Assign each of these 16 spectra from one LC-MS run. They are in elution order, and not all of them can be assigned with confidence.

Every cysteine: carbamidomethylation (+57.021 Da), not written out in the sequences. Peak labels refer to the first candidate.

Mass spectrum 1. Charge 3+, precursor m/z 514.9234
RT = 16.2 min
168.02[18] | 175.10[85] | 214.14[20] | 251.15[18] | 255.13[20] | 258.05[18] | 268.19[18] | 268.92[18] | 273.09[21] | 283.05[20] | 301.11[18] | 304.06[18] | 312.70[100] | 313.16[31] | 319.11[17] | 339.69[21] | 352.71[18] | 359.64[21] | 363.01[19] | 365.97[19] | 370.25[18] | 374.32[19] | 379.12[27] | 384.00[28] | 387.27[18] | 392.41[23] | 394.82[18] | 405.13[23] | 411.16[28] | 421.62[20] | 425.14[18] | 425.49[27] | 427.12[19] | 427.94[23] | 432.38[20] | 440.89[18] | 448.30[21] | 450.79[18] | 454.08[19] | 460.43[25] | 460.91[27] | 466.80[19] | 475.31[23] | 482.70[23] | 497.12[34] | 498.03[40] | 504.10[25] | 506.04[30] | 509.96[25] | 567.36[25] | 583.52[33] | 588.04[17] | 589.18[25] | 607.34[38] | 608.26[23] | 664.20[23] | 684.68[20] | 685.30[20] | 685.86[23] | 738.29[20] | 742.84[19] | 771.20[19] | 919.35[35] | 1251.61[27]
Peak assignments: 175.10 (y_1 +R) | 475.31 (y_4 +NAD) | 589.18 (y_5 +N) | 359.64 (y_6++ +Q) | 394.82 (y_7++ +A) | 919.35 (y_8 +M) | 460.43 (y_8++) | 255.13 (b_4++) | 312.70 (b_5++ +D) | 319.11 (b_8+++ +MAQ) | 273.09 (y_2-NH3) | 607.34 (b_5-NH3) | 684.68 (b_12++ or y_12-H2O++)
Possible identities:
* RVRPDMAQNNADR, firm, 99%
Termini: one end was not made by the enzyme | Residues whose order the peaks leave open: R1-P4, N10-D12

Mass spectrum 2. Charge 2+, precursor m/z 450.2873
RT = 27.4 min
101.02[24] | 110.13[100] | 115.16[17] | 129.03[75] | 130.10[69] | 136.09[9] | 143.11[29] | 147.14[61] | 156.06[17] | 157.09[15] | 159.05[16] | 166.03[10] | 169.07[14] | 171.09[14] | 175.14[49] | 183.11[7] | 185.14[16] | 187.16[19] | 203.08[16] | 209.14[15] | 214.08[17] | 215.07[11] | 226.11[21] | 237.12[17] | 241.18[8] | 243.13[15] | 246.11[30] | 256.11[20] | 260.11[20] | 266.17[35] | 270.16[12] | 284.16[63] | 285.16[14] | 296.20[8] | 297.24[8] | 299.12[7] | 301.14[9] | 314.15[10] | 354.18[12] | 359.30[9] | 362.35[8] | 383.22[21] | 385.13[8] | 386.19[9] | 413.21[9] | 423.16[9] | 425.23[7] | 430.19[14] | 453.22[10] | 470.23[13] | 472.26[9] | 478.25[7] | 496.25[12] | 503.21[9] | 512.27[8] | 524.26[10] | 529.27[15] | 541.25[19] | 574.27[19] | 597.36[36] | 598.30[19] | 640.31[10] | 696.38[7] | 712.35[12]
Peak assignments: 147.14 (y_1 +K) | 260.11 (y_2 +I) | 359.30 (y_3 +V) | 430.19 (y_4 +A) | 529.27 (y_5 +V) | 129.03 (b_2 +GA) | 243.13 (b_3 +N) | 470.23 (b_5 +KV) | 541.25 (b_6 +A) | 640.31 (b_7 +V) | 226.11 (b_3-NH3) | 354.18 (b_4-NH3) | 453.22 (b_5-NH3) | 524.26 (b_6-NH3) | 101.02 (a_2)
Possible identities:
* GANKVAVIK, firm, 99%
Termini: one end was not made by the enzyme | Residues whose order the peaks leave open: G1-A2

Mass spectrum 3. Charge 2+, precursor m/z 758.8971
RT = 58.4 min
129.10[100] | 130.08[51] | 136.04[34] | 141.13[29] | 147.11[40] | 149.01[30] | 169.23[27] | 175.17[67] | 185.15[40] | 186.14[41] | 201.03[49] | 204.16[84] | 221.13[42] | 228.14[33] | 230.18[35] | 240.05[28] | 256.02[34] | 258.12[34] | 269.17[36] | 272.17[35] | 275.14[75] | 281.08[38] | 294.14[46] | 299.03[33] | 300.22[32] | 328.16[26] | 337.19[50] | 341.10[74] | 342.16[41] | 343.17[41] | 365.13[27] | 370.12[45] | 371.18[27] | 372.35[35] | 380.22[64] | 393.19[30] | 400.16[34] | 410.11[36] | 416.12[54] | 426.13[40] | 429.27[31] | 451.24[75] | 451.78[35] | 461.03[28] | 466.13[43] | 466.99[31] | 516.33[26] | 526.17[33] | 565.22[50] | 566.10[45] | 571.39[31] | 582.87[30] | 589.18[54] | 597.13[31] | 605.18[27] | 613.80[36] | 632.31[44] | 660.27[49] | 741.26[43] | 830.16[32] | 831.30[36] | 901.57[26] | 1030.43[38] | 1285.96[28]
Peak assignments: 147.11 (y_1 +K) | 204.16 (y_2 +G) | 275.14 (y_3 +A) | 429.27 (y_9++) | 337.19 (b_3 +[+43.0058]-GVH) | 466.13 (b_4 +E) | 660.27 (b_6 +GH) | 901.57 (b_9 +VAA) | 1030.43 (b_10 +E) | 129.10 (y_1-H2O) | 186.14 (y_2-H2O) | 380.22 (y_8++ or b_7++)
Possible identities:
* [+43.0058]-GVHEGHVAAEVIAGK, good, 85%
Residues whose order the peaks leave open: G1-H3, G5-H6, V7-A9, V11-I12

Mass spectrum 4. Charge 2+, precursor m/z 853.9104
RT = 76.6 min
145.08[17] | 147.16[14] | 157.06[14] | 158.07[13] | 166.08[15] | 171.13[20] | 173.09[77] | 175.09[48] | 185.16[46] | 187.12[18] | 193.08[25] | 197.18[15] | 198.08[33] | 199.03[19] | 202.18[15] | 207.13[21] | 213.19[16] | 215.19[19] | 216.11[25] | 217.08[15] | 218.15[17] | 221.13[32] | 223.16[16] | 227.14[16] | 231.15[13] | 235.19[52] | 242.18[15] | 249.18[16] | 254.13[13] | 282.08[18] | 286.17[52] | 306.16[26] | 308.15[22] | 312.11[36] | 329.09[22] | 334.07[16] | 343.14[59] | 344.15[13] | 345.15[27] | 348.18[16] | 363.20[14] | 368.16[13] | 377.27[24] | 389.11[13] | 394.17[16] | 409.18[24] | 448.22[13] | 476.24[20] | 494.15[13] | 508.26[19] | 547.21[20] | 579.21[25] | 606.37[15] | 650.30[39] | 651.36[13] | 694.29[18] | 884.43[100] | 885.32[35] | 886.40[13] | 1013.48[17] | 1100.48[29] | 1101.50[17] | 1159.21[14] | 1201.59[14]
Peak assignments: 175.09 (y_1 +R) | 409.18 (y_3 +AY) | 508.26 (y_4 +V) | 650.30 (y_6 +AA) | 394.17 (y_7++ +H) | 884.43 (y_8 +P) | 1013.48 (y_9 +E) | 1100.48 (y_10 +S) | 1201.59 (y_11 +T) | 173.09 (b_1 +[+43.0058]-E) | 286.17 (b_2 +L) | 343.14 (b_3 +G) | 694.29 (b_6 +YTS) | 157.06 (y_1-H2O) | 145.08 (a_1) | 579.21 (y_5 or a_5) | 651.36 (y_6 iso1) | 885.32 (y_8 iso1) | 1101.50 (y_10 iso1)
Possible identities:
* [+43.0058]-ELGYTSEPHAAVAYR, good, 90%
Residues whose order the peaks leave open: A13-Y14

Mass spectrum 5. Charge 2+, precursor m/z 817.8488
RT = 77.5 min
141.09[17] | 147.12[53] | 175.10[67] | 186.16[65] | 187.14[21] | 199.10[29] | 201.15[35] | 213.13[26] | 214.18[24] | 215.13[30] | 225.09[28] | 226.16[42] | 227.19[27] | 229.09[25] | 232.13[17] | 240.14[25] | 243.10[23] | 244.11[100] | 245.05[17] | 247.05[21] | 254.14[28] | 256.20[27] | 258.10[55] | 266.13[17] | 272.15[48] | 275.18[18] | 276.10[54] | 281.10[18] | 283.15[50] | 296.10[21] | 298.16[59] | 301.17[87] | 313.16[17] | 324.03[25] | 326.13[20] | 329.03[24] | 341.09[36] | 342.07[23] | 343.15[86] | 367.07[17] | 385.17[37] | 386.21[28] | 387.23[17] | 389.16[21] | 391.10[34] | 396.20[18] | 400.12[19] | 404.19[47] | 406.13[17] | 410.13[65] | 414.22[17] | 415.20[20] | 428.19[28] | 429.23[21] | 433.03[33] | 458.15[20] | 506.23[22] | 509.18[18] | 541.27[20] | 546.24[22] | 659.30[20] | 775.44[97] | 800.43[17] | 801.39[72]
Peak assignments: 147.12 (y_1 +K) | 244.11 (y_2 +P) | 404.19 (y_3 +C) | 341.09 (b_2 +[+43.0058]-CH) | 428.19 (b_3 +S) | 541.27 (b_4 +I) | 226.16 (y_2-H2O) | 410.13 (b_3-H2O) | 313.16 (a_2) | 400.12 (a_3)
Possible identities:
* [+43.0058]-CHSIMNCVSVCPK, speculative, 30%

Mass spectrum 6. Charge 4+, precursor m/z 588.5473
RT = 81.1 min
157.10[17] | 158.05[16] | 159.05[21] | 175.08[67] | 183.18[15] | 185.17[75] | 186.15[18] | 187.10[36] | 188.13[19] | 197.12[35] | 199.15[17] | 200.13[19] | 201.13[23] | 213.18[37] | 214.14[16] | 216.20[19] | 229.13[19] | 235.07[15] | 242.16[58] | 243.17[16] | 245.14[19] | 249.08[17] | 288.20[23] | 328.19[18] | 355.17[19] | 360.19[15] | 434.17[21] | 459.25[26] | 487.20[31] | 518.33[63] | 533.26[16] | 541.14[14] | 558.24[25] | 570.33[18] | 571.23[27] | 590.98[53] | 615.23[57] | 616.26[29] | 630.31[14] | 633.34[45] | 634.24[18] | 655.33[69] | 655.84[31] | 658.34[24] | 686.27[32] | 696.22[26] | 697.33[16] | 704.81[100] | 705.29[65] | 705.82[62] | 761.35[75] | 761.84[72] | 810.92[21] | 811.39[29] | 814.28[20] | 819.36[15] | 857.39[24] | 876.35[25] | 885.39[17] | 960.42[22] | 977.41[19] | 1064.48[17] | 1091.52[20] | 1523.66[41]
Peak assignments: 175.08 (y_1 +R) | 360.19 (y_3 +GK) | 518.33 (y_5 +GT) | 633.34 (y_6 +N[+0.9840]) | 819.36 (y_7 +W) | 876.35 (y_8 +G) | 977.41 (y_9 +T) | 1091.52 (y_10 +N) | 288.20 (b_2 +RM) | 487.20 (b_4 +QA) | 558.24 (b_5 +A) | 615.23 (b_6 +G) | 686.27 (b_7 +A) | 814.28 (b_8 +Q) | 885.39 (b_9 +A) | 157.10 (y_1-H2O) | 960.42 (y_9-NH3) | 541.14 (b_5-NH3) | 459.25 (a_4) | 658.34 (a_7) | 857.39 (a_9) | 159.05 (imm(W)) | 634.24 (y_6 iso1)
Possible identities:
* RMQAAGAQAYLVNTGWN[+0.9840]GTGKR, firm, 99%
Residues whose order the peaks leave open: R1-M2, Q3-A4, Y10-V12, G18-T19, G20-K21

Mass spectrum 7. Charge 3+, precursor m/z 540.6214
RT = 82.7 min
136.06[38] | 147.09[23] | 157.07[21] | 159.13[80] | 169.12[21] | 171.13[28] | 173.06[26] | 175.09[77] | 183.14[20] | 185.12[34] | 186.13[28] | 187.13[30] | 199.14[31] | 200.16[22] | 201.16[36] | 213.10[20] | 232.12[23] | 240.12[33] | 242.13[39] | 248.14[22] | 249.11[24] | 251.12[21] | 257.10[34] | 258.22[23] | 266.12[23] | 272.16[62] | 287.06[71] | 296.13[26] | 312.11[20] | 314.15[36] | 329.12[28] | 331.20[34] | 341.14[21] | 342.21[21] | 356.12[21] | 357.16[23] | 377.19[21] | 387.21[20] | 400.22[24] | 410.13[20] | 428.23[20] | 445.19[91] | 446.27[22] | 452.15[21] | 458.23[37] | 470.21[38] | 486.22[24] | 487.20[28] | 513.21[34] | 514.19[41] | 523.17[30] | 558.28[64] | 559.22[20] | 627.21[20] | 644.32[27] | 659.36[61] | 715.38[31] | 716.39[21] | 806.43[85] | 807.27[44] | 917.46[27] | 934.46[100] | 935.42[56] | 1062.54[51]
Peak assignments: 175.09 (y_1 +R) | 232.12 (y_2 +G) | 331.20 (y_3 +V) | 659.36 (y_6 +TIN) | 806.43 (y_7 +F) | 934.46 (y_8 +Q) | 159.13 (b_2 +AS) | 157.07 (y_1-H2O) | 428.23 (y_4-NH3) | 917.46 (y_8-NH3) | 257.10 (b_3-NH3) | 445.19 (y_4 or b_5) | 558.28 (y_5 or b_6) | 1062.54 (y_9 or b_10) | 807.27 (y_7 iso1) | 935.42 (y_8 iso1)
Possible identities:
* ASN[+0.9840]GNLKQFTINVGR, fair, 80%
* ASNGN[+0.9840]LKQFTINVGR, speculative, 10%
Same sequence; the site is what is uncertain.

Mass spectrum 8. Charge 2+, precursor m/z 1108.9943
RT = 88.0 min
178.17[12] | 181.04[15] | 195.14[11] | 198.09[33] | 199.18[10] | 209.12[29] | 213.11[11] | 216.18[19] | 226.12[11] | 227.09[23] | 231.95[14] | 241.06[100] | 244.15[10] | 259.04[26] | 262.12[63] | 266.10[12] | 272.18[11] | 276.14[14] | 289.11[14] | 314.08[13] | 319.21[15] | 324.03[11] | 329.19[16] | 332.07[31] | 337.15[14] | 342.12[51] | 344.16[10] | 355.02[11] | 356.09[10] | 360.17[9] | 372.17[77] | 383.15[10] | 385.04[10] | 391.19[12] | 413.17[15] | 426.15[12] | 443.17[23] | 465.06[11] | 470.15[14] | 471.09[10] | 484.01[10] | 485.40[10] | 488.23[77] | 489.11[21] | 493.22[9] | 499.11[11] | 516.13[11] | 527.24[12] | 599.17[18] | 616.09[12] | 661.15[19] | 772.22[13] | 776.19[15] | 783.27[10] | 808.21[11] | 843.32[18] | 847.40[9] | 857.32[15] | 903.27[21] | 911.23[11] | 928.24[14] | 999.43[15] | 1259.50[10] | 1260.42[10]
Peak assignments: 262.12 (y_2 +DK) | 391.19 (y_3 +E) | 488.23 (y_4 +P) | 776.19 (y_6 +CQ) | 847.40 (y_7 +A) | 1259.50 (y_11) | 259.04 (b_2 +[+43.0058]-SQ) | 372.17 (b_3 +L) | 443.17 (b_4 +A) | 470.15 (y_4-H2O) | 241.06 (b_2-H2O) | 426.15 (b_4-NH3) | 344.16 (a_3) | 489.11 (y_4 iso1) | 1260.42 (y_11 iso1)
Possible identities:
* [+43.0058]-SQLACGNLAHGFAACQPEDK, good, 90%
Residues whose order the peaks leave open: S1-Q2, C5-A9, H10-A13, C15-Q16, D19-K20

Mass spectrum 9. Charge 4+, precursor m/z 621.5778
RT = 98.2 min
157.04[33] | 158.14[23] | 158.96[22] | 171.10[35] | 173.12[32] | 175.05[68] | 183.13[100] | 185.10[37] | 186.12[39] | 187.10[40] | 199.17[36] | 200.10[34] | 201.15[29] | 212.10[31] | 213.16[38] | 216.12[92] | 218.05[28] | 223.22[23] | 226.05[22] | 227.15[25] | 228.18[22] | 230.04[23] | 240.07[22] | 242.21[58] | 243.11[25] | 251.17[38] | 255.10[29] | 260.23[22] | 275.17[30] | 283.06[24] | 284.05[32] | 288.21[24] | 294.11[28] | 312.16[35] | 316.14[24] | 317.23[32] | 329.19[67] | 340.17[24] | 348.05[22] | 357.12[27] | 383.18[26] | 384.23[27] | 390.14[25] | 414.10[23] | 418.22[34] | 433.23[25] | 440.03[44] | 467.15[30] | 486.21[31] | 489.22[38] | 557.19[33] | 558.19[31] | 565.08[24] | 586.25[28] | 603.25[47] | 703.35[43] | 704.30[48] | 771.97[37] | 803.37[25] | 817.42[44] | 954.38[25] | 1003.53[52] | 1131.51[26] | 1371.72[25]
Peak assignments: 260.23 (y_2 +LK) | 317.23 (y_3 +G) | 418.22 (y_4 +T) | 489.22 (y_5 +A) | 803.37 (y_7 +QW) | 1003.53 (y_9 +AE) | 1131.51 (y_10 +K) | 216.12 (b_2 +TN) | 329.19 (b_3 +L) | 586.25 (b_5 +QE) | 242.21 (y_2-H2O) | 312.16 (b_3-NH3)
Possible identities:
* TNLQEAQPLGN[+0.9840]GKKAEQWATGLK, fair, 75%
* TNLQEAQ[+0.9840]PLGNGKKAEQWATGLK, speculative, 5%
Same sequence; the site is what is uncertain.

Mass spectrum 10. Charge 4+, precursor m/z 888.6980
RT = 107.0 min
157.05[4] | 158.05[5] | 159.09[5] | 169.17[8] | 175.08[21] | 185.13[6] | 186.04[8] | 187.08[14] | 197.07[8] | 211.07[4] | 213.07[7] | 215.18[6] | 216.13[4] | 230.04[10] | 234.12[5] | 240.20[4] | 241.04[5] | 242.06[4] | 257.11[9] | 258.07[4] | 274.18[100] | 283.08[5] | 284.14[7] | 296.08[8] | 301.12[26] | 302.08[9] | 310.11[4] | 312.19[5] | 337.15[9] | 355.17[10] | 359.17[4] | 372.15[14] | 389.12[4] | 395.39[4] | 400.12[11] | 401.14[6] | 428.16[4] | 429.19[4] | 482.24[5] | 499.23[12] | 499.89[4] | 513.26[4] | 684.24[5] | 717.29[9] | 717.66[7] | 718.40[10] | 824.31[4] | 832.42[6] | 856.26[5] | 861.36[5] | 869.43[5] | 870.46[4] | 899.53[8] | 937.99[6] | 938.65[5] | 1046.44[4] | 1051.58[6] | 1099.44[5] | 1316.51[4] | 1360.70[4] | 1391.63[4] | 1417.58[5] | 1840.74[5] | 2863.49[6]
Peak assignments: 175.08 (y_1 +R) | 274.18 (y_2 +V) | 389.12 (y_3 +D) | 717.29 (y_7) | 359.17 (y_7++) | 832.42 (y_8 +D) | 1046.44 (y_10 +VD) | 1417.58 (y_13 +NTR) | 1099.44 (y_21++) | 899.53 (y_26+++) | 937.99 (y_27+++ +N[+0.9840]) | 1051.58 (y_30+++ +VLE) | 187.08 (b_2 +AD) | 301.12 (b_3 +N) | 400.12 (b_4 +V) | 499.23 (b_5 +V) | 856.26 (b_8 +LEN[+0.9840]) | 1360.70 (b_26++) | 157.05 (y_1-H2O) | 158.05 (y_1-NH3) | 257.11 (y_2-NH3) | 169.17 (b_2-H2O) | 283.08 (b_3-H2O) | 284.14 (b_3-NH3) | 482.24 (b_5-NH3) | 718.40 (b_14-H2O++) | 372.15 (y_3-NH3 or a_4)
Possible identities:
* ADNVVLEN[+0.9840]GGRLDVLTGHTATNTRVDDGGTLDVR, good, 95%
Residues whose order the peaks leave open: A1-D2, L6-E7, G9-D13, V14-T21, N22-R24, V25-D26, G28-L31

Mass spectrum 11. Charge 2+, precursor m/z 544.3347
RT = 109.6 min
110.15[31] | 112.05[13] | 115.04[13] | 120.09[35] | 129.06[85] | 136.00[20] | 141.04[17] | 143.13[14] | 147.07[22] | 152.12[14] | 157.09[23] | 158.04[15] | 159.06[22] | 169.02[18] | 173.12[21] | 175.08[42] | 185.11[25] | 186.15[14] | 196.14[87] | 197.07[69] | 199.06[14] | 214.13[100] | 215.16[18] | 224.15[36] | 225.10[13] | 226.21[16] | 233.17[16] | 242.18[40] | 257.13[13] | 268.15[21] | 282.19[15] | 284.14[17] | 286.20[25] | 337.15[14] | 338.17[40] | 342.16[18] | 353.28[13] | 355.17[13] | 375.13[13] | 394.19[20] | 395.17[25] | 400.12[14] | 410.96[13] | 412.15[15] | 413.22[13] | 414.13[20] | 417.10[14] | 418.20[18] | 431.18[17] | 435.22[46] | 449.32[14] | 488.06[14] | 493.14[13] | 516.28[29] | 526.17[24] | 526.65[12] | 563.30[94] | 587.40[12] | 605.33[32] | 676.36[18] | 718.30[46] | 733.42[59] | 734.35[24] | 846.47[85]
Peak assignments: 147.07 (y_1 +K) | 563.30 (y_4 +PYR) | 282.19 (y_4++) | 676.36 (y_5 +L) | 733.42 (y_6 +G) | 846.47 (y_7 +L) | 242.18 (b_2 +QL) | 355.17 (b_3 +L) | 412.15 (b_4 +G) | 129.06 (y_1-H2O) | 286.20 (y_2-NH3) | 224.15 (b_2-H2O) | 337.15 (b_3-H2O) | 338.17 (b_3-NH3) | 394.19 (b_4-H2O) | 395.17 (b_4-NH3) | 605.33 (b_6-NH3) | 214.13 (a_2) | 136.00 (imm(Y)) | 734.35 (y_6 iso1)
Possible identities:
* QLLGLPYRK, firm, 99%
Termini: one end was not made by the enzyme | Residues whose order the peaks leave open: Q1-L2, P6-R8

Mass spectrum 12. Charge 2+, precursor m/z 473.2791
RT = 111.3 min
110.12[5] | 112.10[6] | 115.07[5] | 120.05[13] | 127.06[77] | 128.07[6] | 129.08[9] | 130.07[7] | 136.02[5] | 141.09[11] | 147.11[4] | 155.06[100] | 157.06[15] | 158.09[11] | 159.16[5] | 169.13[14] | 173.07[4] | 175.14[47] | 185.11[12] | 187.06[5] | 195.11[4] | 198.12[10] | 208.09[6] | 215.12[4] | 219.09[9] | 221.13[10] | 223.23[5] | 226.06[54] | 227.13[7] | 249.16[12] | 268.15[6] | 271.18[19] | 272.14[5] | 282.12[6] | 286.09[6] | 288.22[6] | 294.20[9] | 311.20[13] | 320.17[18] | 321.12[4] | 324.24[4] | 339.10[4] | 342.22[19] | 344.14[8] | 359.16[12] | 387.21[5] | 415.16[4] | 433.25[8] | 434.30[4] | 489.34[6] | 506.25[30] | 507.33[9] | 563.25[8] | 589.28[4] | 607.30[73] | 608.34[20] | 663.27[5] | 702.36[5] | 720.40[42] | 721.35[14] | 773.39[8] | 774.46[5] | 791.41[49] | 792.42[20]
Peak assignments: 175.14 (y_1 +R) | 288.22 (y_2 +L) | 359.16 (y_3 +A) | 506.25 (y_4 +F) | 607.30 (y_5 +T) | 720.40 (y_6 +L) | 791.41 (y_7 +A) | 155.06 (b_2 +GP) | 226.06 (b_3 +A) | 339.10 (b_4 +L) | 157.06 (y_1-H2O) | 271.18 (y_2-NH3) | 342.22 (y_3-NH3) | 589.28 (y_5-H2O) | 702.36 (y_6-H2O) | 773.39 (y_7-H2O) | 208.09 (b_3-H2O) | 127.06 (a_2) | 198.12 (a_3) | 311.20 (a_4) | 120.05 (imm(F)) | 507.33 (y_4 iso1) | 608.34 (y_5 iso1) | 721.35 (y_6 iso1) | 792.42 (y_7 iso1)
Possible identities:
* GPALTFALR, firm, 99%
Termini: one end was not made by the enzyme | Residues whose order the peaks leave open: G1-P2

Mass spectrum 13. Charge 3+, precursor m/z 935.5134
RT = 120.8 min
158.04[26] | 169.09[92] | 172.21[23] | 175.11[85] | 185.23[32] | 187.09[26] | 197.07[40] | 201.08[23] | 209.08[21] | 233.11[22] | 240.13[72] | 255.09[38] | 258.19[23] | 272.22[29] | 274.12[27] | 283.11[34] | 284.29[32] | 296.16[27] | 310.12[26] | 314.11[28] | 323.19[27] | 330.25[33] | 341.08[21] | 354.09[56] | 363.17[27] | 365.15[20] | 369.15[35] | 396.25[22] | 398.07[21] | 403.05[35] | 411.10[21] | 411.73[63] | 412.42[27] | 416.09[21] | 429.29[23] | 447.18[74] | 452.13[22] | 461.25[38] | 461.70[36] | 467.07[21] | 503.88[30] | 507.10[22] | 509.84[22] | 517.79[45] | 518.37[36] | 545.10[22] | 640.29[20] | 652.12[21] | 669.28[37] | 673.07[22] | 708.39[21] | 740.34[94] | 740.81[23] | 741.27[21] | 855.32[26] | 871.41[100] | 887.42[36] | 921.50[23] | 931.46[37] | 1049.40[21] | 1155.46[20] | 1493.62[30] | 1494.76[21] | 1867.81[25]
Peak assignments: 175.11 (y_1 +R) | 274.12 (y_2 +V) | 258.19 (y_4++ +QI) | 669.28 (y_6 +PG) | 740.34 (y_7 +A) | 855.32 (y_8 +D) | 1155.46 (y_11 +QGD) | 1493.62 (y_15) | 363.17 (b_6++) | 411.73 (b_7++ +P) | 921.50 (b_8 +V) | 461.25 (b_8++) | 517.79 (b_9++ +I) | 158.04 (y_1-NH3) | 369.15 (y_3-H2O) | 296.16 (b_2-NH3) | 411.10 (b_3-NH3) | 507.10 (b_4-H2O) | 708.39 (b_6-NH3) | 1494.76 (y_15 iso1)
Possible identities:
* RRDPSLPVIIYPAAVQGDDAPGQIVR with an M+1 precursor, good, 90%
Residues whose order the peaks leave open: R1-L6, I10-Y11, P12-V15, Q16-D18, P21-G22, Q23-I24

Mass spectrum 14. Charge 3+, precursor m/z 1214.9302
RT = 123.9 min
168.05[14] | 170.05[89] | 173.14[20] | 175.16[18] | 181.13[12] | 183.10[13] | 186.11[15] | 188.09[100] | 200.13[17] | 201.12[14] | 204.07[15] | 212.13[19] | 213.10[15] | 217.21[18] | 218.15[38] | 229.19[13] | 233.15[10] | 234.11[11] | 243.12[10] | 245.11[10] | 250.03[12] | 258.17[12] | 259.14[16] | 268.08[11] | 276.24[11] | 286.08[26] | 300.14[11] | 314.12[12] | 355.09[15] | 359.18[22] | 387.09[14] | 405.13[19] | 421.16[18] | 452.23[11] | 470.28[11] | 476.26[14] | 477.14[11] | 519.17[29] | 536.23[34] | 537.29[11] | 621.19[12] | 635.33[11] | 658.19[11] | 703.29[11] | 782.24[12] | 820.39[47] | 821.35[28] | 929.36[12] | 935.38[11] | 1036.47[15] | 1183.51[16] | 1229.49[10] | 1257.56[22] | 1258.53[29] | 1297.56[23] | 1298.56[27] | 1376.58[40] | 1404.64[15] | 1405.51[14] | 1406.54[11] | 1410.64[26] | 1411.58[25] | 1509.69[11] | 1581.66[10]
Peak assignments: 175.16 (y_1 +R) | 276.24 (y_2 +T) | 536.23 (y_4 +PY) | 635.33 (y_5 +V) | 820.39 (y_7 +AN) | 935.38 (y_8 +D) | 1036.47 (y_9 +T) | 1183.51 (y_10 +F) | 1297.56 (y_11 +N) | 1410.64 (y_12 +I) | 1509.69 (y_13 +V) | 476.26 (b_4) | 1404.64 (b_11) | 703.29 (b_11++) | 258.17 (y_2-H2O) | 421.16 (y_3-H2O) | 183.10 (b_2-H2O) | 173.14 (a_2) | 1376.58 (a_11) | 519.17 (y_4-NH3 or y_9++) | 1257.56 (b_10 or y_22++) | 537.29 (y_4 iso1) | 821.35 (y_7 iso1) | 1405.51 (b_11 iso1)
Possible identities:
* SLKFETERHEFPNFQGNAVINFTDANVPYTR with an M+1 precursor, firm, 98%
Residues whose order the peaks leave open: S1-F4, E5-F11, P12-A18, A25-N26, P28-Y29

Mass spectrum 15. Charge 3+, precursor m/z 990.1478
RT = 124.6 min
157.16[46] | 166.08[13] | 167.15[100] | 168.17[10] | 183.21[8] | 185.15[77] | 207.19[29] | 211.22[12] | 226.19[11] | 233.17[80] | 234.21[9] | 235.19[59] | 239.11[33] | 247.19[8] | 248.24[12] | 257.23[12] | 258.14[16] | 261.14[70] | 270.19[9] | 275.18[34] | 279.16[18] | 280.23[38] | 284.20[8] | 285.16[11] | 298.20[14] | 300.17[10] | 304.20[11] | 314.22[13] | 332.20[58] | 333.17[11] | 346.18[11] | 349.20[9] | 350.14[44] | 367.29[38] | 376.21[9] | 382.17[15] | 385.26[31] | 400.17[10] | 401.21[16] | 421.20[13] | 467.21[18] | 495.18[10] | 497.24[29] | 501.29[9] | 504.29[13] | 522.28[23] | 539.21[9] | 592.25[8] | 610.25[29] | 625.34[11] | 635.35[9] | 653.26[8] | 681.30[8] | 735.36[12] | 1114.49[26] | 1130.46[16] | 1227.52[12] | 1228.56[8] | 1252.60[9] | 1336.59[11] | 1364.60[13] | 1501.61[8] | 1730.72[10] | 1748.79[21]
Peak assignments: 248.24 (y_2 +TK) | 385.26 (y_3 +H) | 522.28 (y_4 +H) | 635.35 (y_5 +I) | 1252.60 (y_10) | 1748.79 (y_14) | 1336.59 (y_22++) | 185.15 (b_2 +PS) | 298.20 (b_3 +L) | 504.29 (y_4-H2O) | 167.15 (b_2-H2O) | 280.23 (b_3-H2O) | 157.16 (a_2) | 270.19 (a_3) | 367.29 (a_4 or y_3-H2O)
Possible identities:
* PSLPYAYDALEPHFDKQTMEIHHTK, good, 90%
Termini: one end was not made by the enzyme | Residues whose order the peaks leave open: P1-S2, P4-E11, P12-D15, K16-E20, T24-K25

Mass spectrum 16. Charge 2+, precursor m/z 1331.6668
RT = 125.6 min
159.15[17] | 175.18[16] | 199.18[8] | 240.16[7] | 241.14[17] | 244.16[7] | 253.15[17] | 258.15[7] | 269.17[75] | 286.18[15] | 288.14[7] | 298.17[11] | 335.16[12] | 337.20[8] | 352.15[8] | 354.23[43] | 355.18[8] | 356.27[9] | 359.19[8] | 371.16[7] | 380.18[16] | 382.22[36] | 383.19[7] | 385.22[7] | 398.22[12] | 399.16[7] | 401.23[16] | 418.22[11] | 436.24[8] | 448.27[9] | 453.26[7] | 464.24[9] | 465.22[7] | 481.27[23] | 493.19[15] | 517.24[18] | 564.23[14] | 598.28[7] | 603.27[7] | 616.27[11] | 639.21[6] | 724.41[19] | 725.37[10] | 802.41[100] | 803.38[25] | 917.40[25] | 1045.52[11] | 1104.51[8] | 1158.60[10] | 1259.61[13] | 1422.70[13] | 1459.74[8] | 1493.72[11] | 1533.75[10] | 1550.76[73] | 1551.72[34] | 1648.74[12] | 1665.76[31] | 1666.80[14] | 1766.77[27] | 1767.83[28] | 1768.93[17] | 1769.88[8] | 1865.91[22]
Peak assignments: 175.18 (y_1 +R) | 418.22 (y_3 +NE) | 517.24 (y_4 +V) | 616.27 (y_5 +V) | 802.41 (y_6 +W) | 917.40 (y_7 +D) | 1045.52 (y_8 +K) | 1158.60 (y_9 +L) | 1259.61 (y_10 +T) | 1422.70 (y_11 +Y) | 1493.72 (y_12 +A) | 1550.76 (y_13 +G) | 1665.76 (y_14 +N[+0.9840]) | 1766.77 (y_15 +T) | 1865.91 (y_16 +V) | 288.14 (b_2 +WT) | 286.18 (y_2-H2O) | 401.23 (y_3-NH3) | 598.28 (y_5-H2O) | 1533.75 (y_13-NH3) | 1648.74 (y_14-NH3) | 398.22 (b_3-H2O) | 803.38 (y_6 iso1) | 1551.72 (y_13 iso1) | 1666.80 (y_14 iso1) | 1767.83 (y_15 iso1)
Possible identities:
* WTQPGNIVTN[+0.9840]GAYTLKDWVVNER, firm, 98%
Residues whose order the peaks leave open: W1-T2, Q3-I7, N21-E22

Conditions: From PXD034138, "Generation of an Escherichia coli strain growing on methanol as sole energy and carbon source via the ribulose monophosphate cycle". The specimen is from Escherichia coli. The study compares the proteome of an ancestral methanol-dependent Escherichia coli strain (BW25113 ΔfrmA ΔtpiA expressing mdh, hps and phi) grown on methanol plus pyruvate with that of an evolved synthetic methylotroph grown on methanol alone. Five biological replicate cultures per strain were harvested at mid-exponential phase and analysed by label-free proteomics. Sample conditions: material: cells. Proteolytic enzyme: trypsin. The data come from Orbitrap Fusion Lumos. Fragment tolerance: 0.5 m/z.